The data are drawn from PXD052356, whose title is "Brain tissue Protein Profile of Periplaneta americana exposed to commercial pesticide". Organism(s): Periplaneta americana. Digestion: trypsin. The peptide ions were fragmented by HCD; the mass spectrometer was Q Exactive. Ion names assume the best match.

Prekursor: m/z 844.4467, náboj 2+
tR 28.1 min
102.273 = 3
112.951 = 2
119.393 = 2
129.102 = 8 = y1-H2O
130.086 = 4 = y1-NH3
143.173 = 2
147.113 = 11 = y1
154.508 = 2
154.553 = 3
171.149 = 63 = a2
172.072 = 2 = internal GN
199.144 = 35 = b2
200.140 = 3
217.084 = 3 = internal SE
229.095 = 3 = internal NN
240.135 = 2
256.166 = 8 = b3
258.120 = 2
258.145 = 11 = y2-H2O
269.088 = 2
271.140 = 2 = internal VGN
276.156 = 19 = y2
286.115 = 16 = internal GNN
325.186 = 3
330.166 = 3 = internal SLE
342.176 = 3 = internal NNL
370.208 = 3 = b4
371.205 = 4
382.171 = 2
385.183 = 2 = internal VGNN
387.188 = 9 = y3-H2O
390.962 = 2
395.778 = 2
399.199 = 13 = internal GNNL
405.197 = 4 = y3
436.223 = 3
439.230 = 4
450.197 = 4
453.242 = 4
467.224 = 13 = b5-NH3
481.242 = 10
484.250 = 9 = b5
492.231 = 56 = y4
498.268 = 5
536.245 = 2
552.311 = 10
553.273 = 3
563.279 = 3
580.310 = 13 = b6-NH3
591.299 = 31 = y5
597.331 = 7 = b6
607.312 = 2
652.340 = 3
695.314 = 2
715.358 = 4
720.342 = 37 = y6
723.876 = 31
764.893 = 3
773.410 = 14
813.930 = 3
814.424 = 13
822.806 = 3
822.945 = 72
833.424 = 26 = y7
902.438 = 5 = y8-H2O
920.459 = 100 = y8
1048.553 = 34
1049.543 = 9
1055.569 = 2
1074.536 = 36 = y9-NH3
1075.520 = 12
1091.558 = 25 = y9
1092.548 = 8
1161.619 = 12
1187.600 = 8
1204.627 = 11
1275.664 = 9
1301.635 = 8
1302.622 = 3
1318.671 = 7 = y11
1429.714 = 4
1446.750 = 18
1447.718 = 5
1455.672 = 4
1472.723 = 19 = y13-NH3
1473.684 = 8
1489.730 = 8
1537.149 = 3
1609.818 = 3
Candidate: VVGNNLK[+43.0058]SLEVSEEK [90%]
Modifications: carbamylation on K7
Formula: C71H122N20O27
Calculated mass: 1686.8788 Da
Error: +0.0 ppm
Intensity explained: 60%
Bonds covered: 13 of 14
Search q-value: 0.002
Measured neutral mass: 1686.879 Da
Stretches of unproven order: none